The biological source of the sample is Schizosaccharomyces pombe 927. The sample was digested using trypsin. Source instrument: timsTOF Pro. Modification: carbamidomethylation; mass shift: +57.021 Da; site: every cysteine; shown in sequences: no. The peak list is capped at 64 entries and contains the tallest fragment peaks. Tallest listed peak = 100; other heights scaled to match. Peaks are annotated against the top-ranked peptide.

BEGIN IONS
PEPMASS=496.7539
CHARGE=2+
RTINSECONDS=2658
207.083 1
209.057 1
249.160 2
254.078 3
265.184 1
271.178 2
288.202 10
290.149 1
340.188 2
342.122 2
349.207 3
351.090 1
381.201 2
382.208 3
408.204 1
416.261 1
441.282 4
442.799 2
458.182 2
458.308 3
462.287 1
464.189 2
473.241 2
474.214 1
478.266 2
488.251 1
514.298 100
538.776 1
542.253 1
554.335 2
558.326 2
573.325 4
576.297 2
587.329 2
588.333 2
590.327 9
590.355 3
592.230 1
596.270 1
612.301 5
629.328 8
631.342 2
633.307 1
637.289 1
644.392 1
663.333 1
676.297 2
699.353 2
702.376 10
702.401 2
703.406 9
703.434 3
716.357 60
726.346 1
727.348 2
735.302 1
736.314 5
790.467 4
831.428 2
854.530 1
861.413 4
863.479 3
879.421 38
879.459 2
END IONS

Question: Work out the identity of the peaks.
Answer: 288.202 y2 +IR, 514.298 y4 +PE, 629.328 y5 +D, 716.357 y6 +S, 879.421 y7 +Y, 271.178 y2-NH3, 612.301 y5-NH3, 861.413 y7-H2O, 249.160 a2, 340.188 PEI internal

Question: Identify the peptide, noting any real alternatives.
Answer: IYSDPEIR - 99%

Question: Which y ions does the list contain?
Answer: y2, y4, y5, y6 and y7.